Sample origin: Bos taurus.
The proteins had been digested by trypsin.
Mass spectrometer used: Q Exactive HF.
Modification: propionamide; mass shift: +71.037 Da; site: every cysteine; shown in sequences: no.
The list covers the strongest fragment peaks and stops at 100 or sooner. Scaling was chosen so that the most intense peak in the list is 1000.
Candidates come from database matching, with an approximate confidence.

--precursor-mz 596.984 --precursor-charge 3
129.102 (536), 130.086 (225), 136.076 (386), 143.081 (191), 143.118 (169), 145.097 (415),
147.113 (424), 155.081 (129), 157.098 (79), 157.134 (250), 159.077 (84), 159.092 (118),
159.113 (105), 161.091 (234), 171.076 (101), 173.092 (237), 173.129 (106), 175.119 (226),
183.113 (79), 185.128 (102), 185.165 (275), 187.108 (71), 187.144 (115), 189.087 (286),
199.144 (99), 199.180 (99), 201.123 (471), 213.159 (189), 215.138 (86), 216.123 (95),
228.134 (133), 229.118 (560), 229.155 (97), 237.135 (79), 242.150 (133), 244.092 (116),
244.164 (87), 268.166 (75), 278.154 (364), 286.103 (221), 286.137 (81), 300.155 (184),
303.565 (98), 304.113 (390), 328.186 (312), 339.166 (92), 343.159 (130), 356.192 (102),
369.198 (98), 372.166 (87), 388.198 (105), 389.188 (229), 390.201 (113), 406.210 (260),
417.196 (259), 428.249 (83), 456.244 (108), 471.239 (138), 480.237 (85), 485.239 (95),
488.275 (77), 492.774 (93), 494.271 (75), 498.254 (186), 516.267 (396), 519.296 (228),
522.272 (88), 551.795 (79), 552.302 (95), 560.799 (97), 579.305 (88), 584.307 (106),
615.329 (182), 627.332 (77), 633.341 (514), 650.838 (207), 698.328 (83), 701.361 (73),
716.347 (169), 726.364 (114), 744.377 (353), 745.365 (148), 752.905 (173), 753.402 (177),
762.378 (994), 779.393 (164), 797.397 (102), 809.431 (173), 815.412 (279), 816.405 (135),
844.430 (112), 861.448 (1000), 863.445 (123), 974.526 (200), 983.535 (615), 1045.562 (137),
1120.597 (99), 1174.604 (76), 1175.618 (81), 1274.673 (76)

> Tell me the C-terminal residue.
Lysine, i.e. K.

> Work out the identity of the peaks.
y1-H2O = 129.102, y1-NH3 = 130.086, y1 = 147.113, internal AI-CO = 157.134, a2 = 161.091, b2-H2O = 171.076, internal AI = 185.128, internal LV-CO = 185.165, b2 = 189.087, internal VV = 199.144, internal DL-CO = 201.123, internal LV = 213.159, internal NL = 228.134, internal DL = 229.118, internal LQ = 242.150, internal EN = 244.092, y2 = 278.154, b3-H2O = 286.103, internal VEA = 300.155, b3 = 304.113, internal DLV = 328.186, internal VEN = 343.159, internal NLQ = 356.192, y3-H2O = 388.198, y3-NH3 = 389.188, y3 = 406.210, b4 = 417.196, internal IVEN = 456.244, b5-H2O = 498.254, b5 = 516.267, y4 = 519.296, y10-NH3^2 = 579.305, b6 = 615.329, y5 = 633.341, b7-H2O = 726.364, b7 = 744.377, y6-NH3 = 745.365, y6 = 762.378, b8-H2O = 797.397, b8 = 815.412, y7-NH3 = 844.430, y7 = 861.448, y8 = 974.526, y9 = 1045.562, y10 = 1174.604

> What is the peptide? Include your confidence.
STDLVVEAIVENLQMK [0.99]

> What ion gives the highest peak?
The peak at m/z 861.448 comes from y7, that is, the last 7 residues (VENLQMK), charge 1+.